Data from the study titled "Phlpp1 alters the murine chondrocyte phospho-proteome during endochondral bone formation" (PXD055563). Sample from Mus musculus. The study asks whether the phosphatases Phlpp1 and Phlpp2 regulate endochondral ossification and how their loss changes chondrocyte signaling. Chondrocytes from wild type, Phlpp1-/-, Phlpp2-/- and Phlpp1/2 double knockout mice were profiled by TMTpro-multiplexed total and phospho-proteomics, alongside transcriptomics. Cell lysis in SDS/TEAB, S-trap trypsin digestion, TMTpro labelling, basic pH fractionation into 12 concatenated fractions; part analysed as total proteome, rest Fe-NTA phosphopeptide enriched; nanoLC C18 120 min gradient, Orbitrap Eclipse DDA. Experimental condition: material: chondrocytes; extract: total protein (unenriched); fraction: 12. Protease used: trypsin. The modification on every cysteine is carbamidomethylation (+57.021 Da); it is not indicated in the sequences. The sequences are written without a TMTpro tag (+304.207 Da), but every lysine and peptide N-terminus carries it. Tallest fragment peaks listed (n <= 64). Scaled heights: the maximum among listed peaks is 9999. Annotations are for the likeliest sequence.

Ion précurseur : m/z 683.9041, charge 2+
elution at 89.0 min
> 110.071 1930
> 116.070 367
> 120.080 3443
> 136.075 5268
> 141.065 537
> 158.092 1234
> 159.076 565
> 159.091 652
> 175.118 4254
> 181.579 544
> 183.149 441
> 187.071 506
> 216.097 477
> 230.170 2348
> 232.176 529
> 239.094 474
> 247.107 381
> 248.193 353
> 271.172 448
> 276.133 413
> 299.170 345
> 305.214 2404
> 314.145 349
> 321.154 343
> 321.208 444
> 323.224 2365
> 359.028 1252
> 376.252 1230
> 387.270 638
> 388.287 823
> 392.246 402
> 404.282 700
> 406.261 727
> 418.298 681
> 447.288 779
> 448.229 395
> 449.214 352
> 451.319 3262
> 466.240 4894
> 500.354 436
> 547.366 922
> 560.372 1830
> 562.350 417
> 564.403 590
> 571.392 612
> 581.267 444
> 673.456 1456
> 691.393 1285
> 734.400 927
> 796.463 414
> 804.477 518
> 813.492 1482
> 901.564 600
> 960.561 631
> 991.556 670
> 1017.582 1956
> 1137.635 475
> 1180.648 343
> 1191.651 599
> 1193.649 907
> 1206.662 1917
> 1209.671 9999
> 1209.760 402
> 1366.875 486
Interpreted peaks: y1 (175.118), y3 (466.240), y4 (581.267), y8 (991.556), b1 (376.252), b2 (447.288), b3 (560.372), b4 (673.456), b6 (901.564), y1-17 (158.092), y2-17 (321.154), y3-18 (448.229), y3-17 (449.214), imm. Y (136.075), tag ion (305.214)
Putative peptide: AALLLDQYR - confident
Molecular formula: C56[13C]7H104N14[15N]2O17 | Theoretical neutral mass: 1365.7941 Da | Backbone bonds with an ion: 7 of 8 | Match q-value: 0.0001 | Order taken from the database: Q7-Y8